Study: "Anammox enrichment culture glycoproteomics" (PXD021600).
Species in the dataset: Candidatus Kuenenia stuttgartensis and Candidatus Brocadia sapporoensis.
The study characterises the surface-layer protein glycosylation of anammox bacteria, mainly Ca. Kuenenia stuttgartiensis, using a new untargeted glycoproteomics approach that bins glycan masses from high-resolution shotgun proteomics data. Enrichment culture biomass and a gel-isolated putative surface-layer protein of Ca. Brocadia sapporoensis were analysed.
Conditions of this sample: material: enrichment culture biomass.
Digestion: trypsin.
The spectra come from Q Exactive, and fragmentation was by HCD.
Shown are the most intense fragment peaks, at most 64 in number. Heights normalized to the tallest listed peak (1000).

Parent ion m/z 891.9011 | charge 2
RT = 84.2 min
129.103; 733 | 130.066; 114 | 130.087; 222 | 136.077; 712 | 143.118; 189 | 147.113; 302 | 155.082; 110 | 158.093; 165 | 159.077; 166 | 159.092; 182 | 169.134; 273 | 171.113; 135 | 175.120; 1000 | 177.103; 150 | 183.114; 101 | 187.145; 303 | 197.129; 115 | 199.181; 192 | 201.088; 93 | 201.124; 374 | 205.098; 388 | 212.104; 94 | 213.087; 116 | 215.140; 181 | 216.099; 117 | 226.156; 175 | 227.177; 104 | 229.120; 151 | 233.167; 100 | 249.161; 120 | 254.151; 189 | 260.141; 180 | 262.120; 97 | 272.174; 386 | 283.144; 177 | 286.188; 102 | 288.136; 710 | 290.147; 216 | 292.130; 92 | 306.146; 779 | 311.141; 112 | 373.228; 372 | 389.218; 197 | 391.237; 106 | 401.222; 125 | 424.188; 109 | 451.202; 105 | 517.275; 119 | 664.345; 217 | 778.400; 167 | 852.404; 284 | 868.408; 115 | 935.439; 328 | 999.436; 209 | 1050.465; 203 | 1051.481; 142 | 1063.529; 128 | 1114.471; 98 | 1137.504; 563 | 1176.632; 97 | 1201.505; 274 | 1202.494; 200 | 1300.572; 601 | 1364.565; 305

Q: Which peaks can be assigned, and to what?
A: 175.120: y1, 290.147: y2, 389.218: y3, 517.275: y4, 664.345: y5, 852.404: y7, 999.436: y8, 1114.471: y9, 1201.505: y10, 1364.565: y11, 205.098: b2, 306.146: b3, 158.093: y1-NH3, 935.439: y8-CH4SO, 1137.504: y10-CH4SO, 1300.572: y11-CH4SO, 288.136: b3-H2O, 401.222: b4-H2O, 177.103: a2, 136.077: Imm-Y

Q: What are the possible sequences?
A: FGTIYSDM[+15.9949]GMFQVDR (0.85); alternatively FGTIYSDMGM[+15.9949]FQVDR (0.10)
Same sequence; the site is what is uncertain.

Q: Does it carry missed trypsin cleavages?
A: No, none.

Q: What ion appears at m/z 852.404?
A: The peak at m/z 852.404 is the ion y7, which here means the last 7 residues (GMFQVDR), charge 1+.

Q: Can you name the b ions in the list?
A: b2 and b3.

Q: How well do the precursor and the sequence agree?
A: Since the calculated m/z is 891.8949, the error works out to +6.9 ppm.